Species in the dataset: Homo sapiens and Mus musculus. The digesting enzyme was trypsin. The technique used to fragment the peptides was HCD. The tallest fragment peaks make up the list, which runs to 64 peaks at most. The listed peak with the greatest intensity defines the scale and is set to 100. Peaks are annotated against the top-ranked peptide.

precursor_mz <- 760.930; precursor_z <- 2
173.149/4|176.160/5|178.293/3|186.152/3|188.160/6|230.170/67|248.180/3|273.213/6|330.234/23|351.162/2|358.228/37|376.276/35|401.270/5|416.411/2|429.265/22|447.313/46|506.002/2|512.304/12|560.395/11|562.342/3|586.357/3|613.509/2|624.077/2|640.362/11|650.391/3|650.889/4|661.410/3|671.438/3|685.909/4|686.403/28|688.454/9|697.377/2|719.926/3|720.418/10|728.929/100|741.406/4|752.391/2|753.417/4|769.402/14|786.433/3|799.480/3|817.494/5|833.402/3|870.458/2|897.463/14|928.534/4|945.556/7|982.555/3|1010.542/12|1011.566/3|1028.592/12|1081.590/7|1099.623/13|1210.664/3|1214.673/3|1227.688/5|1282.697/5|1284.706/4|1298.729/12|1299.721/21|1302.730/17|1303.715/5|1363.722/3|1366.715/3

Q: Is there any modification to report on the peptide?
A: The answer is yes: a TMT 6/10/11-plex tag on the N-terminus, oxidation on M3 and a TMT 6/10/11-plex tag on K9.

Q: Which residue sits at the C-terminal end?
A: Lysine, K.

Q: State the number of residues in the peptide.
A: 9 residues long.

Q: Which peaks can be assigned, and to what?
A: 230.17 = cleaved tag, 330.23 = a1, 358.23 = b1, 376.28 = y1, 401.27 = a2, 429.27 = b2, 447.31 = y2, 512.30 = b3-CH4SO, 560.40 = y3, 640.36 = b4-CH4SO, 688.45 = y4, 728.93 = precursor-CH4SO^2+, 769.40 = b5-CH4SO, 799.48 = y5-H2O, 817.49 = y5, 833.40 = b5, 897.46 = b6-CH4SO, 928.53 = y6-NH3, 945.56 = y6, 1010.54 = b7-CH4SO, 1028.59 = y7-CH4SO, 1099.62 = y8-CH4SO

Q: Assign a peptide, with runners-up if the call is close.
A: [+229.1629]-QAM[+15.9949]QEQLAK[+229.1629]
Est. probability: 0.99
Other contenders: none close

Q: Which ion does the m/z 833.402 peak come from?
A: Peak m/z 833.402 -> b5: the first 5 residues (QAMQE), charge 1+.

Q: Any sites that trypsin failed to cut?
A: It has none.

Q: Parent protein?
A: U3 small nucleolar RNA-associated protein 14 homolog C (UTP14C, Q5TAP6, Homo sapiens), residues 320 to 328; it is shared, with other genes numbering 1.